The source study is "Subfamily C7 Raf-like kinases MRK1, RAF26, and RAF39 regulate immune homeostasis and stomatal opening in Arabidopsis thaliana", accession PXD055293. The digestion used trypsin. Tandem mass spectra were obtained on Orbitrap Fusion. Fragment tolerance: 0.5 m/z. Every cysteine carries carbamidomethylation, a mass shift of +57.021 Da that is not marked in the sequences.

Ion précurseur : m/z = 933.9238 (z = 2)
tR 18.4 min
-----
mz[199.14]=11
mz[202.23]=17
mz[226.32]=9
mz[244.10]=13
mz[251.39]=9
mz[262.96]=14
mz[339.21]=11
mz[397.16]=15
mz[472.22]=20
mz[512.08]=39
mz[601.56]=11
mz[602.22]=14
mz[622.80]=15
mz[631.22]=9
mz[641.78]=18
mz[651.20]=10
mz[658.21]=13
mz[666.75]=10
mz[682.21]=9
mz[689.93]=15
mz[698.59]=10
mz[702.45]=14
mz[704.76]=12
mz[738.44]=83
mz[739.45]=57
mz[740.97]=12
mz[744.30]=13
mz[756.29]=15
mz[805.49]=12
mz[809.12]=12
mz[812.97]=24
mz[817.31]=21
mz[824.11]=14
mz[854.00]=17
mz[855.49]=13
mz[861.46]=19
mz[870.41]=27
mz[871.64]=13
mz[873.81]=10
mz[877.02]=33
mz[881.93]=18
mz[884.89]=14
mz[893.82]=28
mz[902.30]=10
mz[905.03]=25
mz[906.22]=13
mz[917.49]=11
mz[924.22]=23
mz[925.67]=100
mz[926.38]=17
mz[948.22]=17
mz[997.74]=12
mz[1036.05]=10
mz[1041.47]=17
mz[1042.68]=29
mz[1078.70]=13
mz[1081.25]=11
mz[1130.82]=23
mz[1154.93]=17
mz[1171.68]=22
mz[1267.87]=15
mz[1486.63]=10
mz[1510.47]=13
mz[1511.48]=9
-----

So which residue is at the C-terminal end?
Lysine (K)

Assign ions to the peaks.
y3 at 397.16; y4 at 512.08; y6 at 738.44; y12^2 at 698.59; y13 at 1510.47; b2 at 244.10; b4 at 472.22; b6 at 658.21; b3-H2O at 339.21; b7-NH3 at 756.29; b8-NH3 at 870.41; y13 isotope at 1511.48

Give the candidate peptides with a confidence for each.
1. DKLDEGDNNKPEDYSK [almost certain]

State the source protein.
Calcium-dependent protein kinase 5 (CPK5, Q38871), residues 11 to 26 (not unique: other genes encoding it, 2).